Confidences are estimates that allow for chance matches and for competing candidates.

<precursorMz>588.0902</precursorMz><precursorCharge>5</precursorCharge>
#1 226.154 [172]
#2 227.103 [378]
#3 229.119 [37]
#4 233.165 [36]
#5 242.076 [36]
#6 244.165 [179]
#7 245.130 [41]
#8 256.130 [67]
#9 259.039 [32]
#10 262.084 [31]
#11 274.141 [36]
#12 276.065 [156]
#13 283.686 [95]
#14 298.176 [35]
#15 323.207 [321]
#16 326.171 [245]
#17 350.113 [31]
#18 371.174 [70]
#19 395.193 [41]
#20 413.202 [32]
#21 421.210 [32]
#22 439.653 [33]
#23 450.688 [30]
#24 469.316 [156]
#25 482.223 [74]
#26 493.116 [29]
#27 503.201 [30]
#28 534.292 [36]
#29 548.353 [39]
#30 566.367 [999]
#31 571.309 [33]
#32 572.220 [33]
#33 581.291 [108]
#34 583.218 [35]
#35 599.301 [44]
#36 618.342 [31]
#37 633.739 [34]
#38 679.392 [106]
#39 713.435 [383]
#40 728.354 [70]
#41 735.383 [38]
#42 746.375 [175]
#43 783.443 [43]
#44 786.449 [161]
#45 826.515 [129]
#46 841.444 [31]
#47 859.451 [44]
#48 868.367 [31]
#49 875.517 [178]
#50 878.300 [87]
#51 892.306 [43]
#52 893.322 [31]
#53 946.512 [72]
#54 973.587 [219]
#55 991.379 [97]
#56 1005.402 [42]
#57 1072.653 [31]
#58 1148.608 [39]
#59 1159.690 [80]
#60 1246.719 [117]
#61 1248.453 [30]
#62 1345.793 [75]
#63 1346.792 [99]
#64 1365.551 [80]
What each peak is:
y2+ +PK 244.165
y4+ +PK 469.316
y5+ +P 566.367
y5++ 283.686
y6+ +F 713.435
y7+ +I 826.515
y8+ +F 973.587
y9+ +V 1072.653
y10+ +S 1159.690
y11+ +S 1246.719
y12+ +V 1345.793
y14++ +PE 786.449
b2+ +DC(+57.02) 276.065
b4+ +GC(+57.02) 493.116
b7+ +KPC(+57.02) 878.300
b7++ 439.653
b8+ +I 991.379
b9++ +C(+71.04) 583.218
b10++ +T 633.739
b11+ +V 1365.551
y2-H2O+ 226.154
b10-H2O+ 1248.453
PE internal 227.103
EV internal 229.119
FP internal 245.130
VSS-H2O internal 256.130
VSS internal 274.141
TVP internal 298.176
PPK internal 323.207
VPE internal 326.171
PC(+57.02)I internal 371.174
PEVS internal 413.202
SSVF internal 421.210
PEVSSV internal 599.301
y12+ M+1 1346.792
Leading candidate: DC(+57.02)GC(+57.02)KPC(+57.02)IC(+71.04)TVPEVSSVFIFPPKPK
Match probability: 90%
Not ruled out: none found
Mods: carbamidomethylation on C2, carbamidomethylation on C4, carbamidomethylation on C7 and propionamide on C9
Precursor error: +1.4 ppm
Matched intensity: 75%
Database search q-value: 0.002
Order taken from the database: D1-C2, G3-C4, K5-C7, P12-E13, P22-K23, P24-K25

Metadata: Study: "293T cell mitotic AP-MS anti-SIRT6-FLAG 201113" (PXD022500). Species of origin: Homo sapiens. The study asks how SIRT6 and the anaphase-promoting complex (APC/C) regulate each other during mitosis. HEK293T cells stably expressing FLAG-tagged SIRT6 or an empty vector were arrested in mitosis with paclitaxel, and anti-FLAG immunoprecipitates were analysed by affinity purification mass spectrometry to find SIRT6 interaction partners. The peptides result from digestion with trypsin. Fragmentation: HCD; instrument: Q Exactive HF.